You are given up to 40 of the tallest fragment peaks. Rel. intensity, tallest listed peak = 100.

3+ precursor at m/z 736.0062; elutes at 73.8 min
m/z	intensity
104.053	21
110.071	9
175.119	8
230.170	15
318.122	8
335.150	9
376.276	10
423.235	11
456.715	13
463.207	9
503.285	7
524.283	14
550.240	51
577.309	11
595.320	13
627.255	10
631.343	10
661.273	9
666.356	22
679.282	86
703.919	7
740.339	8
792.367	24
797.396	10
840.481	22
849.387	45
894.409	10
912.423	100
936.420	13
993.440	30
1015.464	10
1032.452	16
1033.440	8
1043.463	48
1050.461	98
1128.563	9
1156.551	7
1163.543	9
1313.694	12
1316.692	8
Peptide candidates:
1. TAIHTAAMDMLGGSGIESQC[Carbamidomethyl]R: 99%
Modified residues: carbamidomethylation on C20
Formula: C88H148N28O32S3
Theoretical neutral mass: 2204.9977 Da
Precursor error: -0.4 ppm
Cleavages seen: 17 of 20
Order not fixed by the main ion series: T1-H4
Identified fragments:
| m/z | ion |
|---|---|
| 175.12 | y_1 |
| 335.15 | y_2 |
| 463.21 | y_3 |
| 550.24 | y_4 |
| 679.28 | y_5 |
| 792.37 | y_6 |
| 849.39 | y_7 |
| 936.42 | y_8 |
| 993.44 | y_9 |
| 1050.46 | y_10 |
| 1163.54 | y_11 |
| 423.24 | b_4 |
| 524.28 | b_5 |
| 595.32 | b_6 |
| 666.36 | b_7 |
| 797.40 | b_8 |
| 912.42 | b_9 |
| 456.72 | b_9++ |
| 1043.46 | b_10 |
| 1156.55 | b_11 |
| 318.12 | y_2-NH3 |
| 661.27 | y_5-H2O |
| 1032.45 | y_10-H2O |
| 1033.44 | y_10-NH3 |
| 577.31 | b_6-H2O |
| 894.41 | b_9-H2O |
| 1015.46 | a_10 |
| 104.05 | imm. M |
| 110.07 | imm. H |

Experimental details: The sample was sourced from Felis catus. Recorded for this sample: material: kidney medulla. Cleaved with trypsin. Data were collected on Orbitrap Fusion Lumos.